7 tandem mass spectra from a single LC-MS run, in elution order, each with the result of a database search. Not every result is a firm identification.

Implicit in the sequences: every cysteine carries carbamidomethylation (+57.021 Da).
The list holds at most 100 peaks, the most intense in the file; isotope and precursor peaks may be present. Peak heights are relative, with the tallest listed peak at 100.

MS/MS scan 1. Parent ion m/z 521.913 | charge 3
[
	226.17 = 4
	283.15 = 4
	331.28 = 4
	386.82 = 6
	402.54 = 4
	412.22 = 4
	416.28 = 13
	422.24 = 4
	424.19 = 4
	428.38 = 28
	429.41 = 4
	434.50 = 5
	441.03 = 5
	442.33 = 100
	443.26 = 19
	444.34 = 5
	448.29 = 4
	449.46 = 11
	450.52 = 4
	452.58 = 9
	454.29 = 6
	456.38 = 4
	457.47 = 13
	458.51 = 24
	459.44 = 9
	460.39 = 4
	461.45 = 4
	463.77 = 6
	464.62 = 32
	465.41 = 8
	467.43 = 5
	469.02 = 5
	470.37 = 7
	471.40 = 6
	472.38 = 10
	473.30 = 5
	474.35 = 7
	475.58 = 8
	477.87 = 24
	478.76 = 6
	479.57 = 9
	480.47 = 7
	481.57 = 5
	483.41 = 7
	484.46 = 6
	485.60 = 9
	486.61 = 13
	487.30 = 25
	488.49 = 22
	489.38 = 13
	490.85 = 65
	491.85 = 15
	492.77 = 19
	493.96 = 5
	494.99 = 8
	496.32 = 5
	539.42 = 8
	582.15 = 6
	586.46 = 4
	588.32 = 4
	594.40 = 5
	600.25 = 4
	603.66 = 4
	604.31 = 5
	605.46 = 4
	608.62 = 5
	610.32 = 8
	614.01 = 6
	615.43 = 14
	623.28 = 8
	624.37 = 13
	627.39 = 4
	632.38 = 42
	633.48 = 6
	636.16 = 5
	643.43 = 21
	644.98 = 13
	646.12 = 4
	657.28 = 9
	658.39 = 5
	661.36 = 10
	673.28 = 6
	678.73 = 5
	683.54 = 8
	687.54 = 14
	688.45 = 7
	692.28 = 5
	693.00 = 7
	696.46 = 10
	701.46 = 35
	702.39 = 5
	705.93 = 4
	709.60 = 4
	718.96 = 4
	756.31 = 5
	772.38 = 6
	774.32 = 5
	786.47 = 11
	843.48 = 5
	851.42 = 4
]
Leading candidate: not identified

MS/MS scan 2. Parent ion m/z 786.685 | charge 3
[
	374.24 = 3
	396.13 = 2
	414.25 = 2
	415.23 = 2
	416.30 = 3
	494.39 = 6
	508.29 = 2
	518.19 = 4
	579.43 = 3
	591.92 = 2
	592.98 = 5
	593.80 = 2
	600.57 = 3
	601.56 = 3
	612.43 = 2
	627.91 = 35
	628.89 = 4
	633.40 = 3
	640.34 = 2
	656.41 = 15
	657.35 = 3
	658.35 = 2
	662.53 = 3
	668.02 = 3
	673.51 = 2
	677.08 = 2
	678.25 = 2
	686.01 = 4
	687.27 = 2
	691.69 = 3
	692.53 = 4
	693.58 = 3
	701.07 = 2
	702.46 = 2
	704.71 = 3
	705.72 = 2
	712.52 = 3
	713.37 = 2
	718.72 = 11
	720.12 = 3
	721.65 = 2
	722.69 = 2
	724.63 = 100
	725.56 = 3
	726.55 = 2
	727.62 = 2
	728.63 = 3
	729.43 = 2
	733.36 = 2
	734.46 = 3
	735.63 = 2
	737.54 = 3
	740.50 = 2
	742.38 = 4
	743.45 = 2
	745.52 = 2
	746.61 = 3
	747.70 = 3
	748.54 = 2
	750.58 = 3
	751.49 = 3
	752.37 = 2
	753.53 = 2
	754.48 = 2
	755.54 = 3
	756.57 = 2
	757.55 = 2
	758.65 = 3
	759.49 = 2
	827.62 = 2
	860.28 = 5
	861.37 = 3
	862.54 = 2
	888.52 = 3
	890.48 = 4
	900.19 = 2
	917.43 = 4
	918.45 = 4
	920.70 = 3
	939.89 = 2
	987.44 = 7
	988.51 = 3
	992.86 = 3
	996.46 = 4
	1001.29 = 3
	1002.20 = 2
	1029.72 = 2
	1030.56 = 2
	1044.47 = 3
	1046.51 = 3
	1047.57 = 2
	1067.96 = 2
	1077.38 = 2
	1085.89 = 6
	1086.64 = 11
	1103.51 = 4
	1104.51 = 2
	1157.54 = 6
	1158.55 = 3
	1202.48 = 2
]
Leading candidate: none found

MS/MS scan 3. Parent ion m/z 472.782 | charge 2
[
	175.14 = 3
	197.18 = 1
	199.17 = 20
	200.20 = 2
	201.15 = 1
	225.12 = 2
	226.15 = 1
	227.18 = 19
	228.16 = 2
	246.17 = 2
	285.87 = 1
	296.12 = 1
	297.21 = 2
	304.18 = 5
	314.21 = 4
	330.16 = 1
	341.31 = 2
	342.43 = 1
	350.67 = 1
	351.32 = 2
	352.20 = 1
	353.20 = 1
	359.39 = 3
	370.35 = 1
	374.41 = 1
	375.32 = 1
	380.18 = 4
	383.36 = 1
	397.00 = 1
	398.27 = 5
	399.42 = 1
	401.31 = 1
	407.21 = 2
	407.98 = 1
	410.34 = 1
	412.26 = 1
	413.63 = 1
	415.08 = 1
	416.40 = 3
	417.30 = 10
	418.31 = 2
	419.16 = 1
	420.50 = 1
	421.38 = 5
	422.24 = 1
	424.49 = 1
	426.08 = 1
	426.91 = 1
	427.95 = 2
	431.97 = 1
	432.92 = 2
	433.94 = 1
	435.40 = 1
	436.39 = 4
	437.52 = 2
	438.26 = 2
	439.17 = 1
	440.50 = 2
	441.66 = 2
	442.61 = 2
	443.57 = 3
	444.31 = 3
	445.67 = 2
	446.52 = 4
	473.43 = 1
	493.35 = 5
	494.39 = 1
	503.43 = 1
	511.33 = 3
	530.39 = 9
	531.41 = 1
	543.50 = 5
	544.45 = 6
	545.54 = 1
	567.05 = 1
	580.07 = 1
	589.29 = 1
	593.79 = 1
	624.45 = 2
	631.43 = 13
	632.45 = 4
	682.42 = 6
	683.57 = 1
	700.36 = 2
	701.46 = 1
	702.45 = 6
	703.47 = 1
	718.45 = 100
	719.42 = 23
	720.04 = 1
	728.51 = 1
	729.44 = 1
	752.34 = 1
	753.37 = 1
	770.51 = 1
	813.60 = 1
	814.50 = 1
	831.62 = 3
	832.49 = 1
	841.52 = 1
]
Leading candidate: IISSANIAR (95%)
Modified residues: none
Share of listed intensity explained: 58%
Backbone bonds with an ion: 6 of 8
Labelled peaks: y7 = 718.45, y7 13C = 719.42, a2 = 199.17, b2 = 227.18, y6 = 631.43, y5 = 544.45, b7-NH3 = 682.42, b3 = 314.21, y6 13C = 632.45, y1 = 175.14, y3 = 359.39, y8 = 831.62, a5 = 444.31, y8 2+ = 416.40, y7-H2O = 700.36, b7-NH3 13C = 683.57, y8 13C = 832.49, y5 13C = 545.54, y7-H2O 13C = 701.46

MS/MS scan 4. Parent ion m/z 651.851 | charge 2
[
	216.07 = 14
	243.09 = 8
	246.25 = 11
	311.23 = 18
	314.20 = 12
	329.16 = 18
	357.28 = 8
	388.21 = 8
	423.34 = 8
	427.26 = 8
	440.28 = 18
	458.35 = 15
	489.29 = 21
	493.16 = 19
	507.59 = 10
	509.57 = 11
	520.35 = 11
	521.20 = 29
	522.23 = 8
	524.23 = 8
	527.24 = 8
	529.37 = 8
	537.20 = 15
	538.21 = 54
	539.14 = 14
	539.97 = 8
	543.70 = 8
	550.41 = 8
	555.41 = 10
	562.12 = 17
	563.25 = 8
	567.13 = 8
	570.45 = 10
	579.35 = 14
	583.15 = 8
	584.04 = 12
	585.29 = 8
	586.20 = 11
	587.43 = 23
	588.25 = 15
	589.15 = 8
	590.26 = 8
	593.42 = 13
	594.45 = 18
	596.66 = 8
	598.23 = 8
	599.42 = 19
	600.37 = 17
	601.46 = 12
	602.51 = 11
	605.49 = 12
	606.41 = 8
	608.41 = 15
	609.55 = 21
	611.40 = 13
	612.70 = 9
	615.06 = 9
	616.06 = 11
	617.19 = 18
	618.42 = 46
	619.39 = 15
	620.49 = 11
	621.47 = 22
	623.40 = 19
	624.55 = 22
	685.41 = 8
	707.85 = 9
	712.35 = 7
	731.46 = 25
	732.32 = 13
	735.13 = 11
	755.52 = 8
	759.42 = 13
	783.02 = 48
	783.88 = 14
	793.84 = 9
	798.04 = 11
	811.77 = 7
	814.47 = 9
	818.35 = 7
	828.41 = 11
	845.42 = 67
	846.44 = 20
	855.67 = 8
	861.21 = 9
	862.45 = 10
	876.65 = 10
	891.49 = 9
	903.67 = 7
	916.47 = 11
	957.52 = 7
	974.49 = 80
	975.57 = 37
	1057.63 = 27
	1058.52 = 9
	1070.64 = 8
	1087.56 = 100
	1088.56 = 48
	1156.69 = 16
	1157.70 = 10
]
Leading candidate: SKIENLENEVK (99%)
Modified residues: none
Share of listed intensity explained: 44%
Backbone bonds with an ion: 9 of 10
Labelled peaks: y9 = 1087.56, y8 = 974.49, y7 = 845.42, y9 13C = 1088.56, y5 = 618.42, y8 13C = 975.57, b9 = 1057.63, y6 = 731.46, y4 = 489.29, y7 13C = 846.44, b4-H2O = 440.28, b3 = 329.16, b3-H2O = 311.23, b10 = 1156.69, y5 13C = 619.39, b4 = 458.35, y10 2+ = 608.41, b2 = 216.07, y6 13C = 732.32, y7-NH3 = 828.41, y2 = 246.25, b10 13C = 1157.70, b7 = 814.47, b9 13C = 1058.52, y7 2+ = 423.34, b9 2+ = 529.37, y3-H2O = 357.28, b6 = 685.41, y9-NH3 = 1070.64, y8-NH3 = 957.52

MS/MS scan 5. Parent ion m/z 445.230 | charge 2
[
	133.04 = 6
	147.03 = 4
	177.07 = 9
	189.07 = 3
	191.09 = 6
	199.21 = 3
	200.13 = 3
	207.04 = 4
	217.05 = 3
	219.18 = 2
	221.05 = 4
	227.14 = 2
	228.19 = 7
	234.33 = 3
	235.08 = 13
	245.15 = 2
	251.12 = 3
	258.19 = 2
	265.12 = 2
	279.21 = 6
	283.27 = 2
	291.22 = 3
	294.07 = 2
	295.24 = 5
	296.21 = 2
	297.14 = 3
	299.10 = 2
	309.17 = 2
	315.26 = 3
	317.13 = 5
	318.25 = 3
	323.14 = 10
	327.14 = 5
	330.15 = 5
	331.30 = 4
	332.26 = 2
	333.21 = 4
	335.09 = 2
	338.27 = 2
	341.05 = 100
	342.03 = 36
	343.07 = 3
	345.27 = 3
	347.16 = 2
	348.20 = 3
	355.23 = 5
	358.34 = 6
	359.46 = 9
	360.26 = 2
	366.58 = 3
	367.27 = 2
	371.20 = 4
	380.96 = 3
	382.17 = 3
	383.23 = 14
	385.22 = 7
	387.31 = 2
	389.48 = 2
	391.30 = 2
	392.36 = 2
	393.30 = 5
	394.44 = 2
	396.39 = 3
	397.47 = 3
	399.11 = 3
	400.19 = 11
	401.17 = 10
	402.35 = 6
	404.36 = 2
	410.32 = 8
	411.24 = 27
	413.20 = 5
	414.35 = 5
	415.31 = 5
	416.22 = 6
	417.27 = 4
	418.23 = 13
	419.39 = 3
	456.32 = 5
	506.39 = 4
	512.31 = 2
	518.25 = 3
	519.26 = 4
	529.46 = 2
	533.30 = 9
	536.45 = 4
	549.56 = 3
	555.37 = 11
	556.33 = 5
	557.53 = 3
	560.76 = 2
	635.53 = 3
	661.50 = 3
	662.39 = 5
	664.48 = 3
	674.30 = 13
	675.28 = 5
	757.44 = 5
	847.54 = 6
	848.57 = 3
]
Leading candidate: no confident match

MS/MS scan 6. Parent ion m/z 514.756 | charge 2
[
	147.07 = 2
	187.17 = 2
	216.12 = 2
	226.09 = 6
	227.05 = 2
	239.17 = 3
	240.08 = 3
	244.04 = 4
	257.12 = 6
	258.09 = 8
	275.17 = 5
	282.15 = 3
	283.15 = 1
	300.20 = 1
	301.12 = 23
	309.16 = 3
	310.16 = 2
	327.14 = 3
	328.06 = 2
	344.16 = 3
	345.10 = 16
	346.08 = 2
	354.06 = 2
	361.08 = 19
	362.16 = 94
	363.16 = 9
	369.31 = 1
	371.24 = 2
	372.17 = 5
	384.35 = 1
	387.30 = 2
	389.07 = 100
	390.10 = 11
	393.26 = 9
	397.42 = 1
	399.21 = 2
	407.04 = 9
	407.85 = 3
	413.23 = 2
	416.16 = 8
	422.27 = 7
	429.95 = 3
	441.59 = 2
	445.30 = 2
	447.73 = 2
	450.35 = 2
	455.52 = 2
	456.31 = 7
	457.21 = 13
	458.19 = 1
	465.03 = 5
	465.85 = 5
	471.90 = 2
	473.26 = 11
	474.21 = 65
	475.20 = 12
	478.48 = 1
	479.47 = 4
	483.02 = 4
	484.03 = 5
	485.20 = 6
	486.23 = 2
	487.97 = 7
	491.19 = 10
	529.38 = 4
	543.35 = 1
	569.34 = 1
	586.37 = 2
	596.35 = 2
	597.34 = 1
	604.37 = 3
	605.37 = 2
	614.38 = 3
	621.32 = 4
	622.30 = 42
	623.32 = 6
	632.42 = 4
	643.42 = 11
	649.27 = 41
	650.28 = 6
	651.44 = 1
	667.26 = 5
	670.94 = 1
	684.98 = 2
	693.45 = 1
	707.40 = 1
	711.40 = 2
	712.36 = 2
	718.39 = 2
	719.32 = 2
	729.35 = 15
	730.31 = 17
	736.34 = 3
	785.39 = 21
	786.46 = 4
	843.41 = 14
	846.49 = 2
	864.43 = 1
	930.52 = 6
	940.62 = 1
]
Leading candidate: ENYLFSQK (90%)
Modified residues: none
Share of listed intensity explained: 52%
Backbone bonds with an ion: 5 of 7
Labelled peaks: b3-H2O = 389.07, y3 = 362.16, y5 = 622.30, b5-H2O = 649.27, y6 = 785.39, y3-NH3 = 345.10, y4-H2O = 491.19, y3 13C = 363.16, b3 = 407.04, y6 2+ = 393.26, y2-NH3 = 258.09, y5 13C = 623.32, y2-H2O = 257.12, b2-H2O = 226.09, y2 = 275.17, b5 = 667.26, y6 13C = 786.46, b2 = 244.04, b3 13C = 407.85, y5-H2O = 604.37, b6-H2O = 736.34, y3-H2O = 344.16, a2 = 216.12, y1 = 147.07

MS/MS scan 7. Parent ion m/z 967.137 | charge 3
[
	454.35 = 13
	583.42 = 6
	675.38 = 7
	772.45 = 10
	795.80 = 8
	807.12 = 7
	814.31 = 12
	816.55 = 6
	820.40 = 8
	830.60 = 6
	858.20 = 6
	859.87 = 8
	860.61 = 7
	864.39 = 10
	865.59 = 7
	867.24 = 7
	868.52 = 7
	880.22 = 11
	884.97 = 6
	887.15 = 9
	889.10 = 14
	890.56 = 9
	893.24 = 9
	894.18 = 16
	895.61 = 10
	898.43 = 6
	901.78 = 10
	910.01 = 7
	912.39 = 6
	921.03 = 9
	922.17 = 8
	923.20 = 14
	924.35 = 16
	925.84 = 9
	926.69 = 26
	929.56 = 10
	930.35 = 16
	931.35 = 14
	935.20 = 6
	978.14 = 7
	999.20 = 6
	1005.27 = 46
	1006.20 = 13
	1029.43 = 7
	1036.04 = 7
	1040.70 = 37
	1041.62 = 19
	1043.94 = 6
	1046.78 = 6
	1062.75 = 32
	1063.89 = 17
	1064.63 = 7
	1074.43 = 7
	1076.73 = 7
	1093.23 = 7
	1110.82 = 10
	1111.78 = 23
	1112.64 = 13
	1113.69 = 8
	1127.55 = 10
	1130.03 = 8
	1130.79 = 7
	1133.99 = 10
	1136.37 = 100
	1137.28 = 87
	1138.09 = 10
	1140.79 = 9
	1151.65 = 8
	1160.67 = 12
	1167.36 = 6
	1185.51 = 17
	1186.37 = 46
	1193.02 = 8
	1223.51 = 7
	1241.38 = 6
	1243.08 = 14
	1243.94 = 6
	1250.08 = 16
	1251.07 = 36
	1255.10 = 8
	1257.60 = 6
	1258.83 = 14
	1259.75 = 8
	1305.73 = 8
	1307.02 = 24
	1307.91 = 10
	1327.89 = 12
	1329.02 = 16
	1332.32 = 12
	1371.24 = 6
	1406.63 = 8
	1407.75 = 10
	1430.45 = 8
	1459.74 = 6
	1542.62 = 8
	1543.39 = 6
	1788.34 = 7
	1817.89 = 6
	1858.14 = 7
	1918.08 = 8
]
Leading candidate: not identified

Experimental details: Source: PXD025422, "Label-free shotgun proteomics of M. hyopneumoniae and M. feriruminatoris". Species in the dataset: Mesomycoplasma hyopneumoniae 232 and Mycoplasma feriruminatoris. Conditions of this sample: strain: 232; material: cells; medium: Hayflick medium without glucose with 0.5% sodium pyruvate; time: 48 h growth. Enzymatic digestion was performed using trypsin. Setup: LTQ Orbitrap Velos, CID. Fragment m/z values are accurate only to about 0.5.